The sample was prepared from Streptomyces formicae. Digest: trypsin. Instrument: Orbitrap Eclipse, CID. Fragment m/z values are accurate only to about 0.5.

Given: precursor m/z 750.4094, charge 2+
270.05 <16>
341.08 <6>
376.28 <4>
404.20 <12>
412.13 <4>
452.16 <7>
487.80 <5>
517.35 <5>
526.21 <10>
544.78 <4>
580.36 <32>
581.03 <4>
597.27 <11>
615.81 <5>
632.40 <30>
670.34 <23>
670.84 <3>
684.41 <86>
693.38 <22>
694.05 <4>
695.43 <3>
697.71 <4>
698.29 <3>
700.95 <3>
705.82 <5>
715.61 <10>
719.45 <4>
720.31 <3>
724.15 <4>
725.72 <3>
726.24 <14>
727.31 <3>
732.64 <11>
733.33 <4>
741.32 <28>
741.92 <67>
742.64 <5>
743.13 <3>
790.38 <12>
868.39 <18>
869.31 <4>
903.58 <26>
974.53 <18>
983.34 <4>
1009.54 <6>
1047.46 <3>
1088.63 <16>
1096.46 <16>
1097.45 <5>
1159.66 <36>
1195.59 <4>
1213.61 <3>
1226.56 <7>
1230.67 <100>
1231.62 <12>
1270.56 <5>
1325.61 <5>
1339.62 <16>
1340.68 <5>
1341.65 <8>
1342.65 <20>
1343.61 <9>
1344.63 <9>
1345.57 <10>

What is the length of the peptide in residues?
It has 12 residues.

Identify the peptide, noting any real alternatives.
[TMTpro]-VLDSAIANAAHN, probability 99%

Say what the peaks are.
  270.05 y2
  341.08 y3
  376.28 a1
  404.20 b1
  412.13 y4
  517.35 b2
  526.21 y5
  597.27 y6
  632.40 b3
  684.41 b11++
  693.38 y7-NH3
  719.45 b4
  741.32 parent-H2O++
  790.38 b5
  868.39 y9
  869.31 y9 isotope
  903.58 b6
  974.53 b7
  983.34 y10
  1088.63 b8
  1096.46 y11
  1097.45 y11 isotope
  1159.66 b9
  1213.61 b10-NH3
  1230.67 b10
  1231.62 b10 isotope

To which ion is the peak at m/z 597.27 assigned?
m/z 597.27: y6, the last 6 residues (ANAAHN), charge 1+.

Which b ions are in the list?
b1, b2, b3, b4, b5, b6, b7, b8, b9, b10 and b11.

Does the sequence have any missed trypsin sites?
No, none.

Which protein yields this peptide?
Large ribosomal subunit protein uL22 (rplV, A0A291QE21), residues 50 to 61.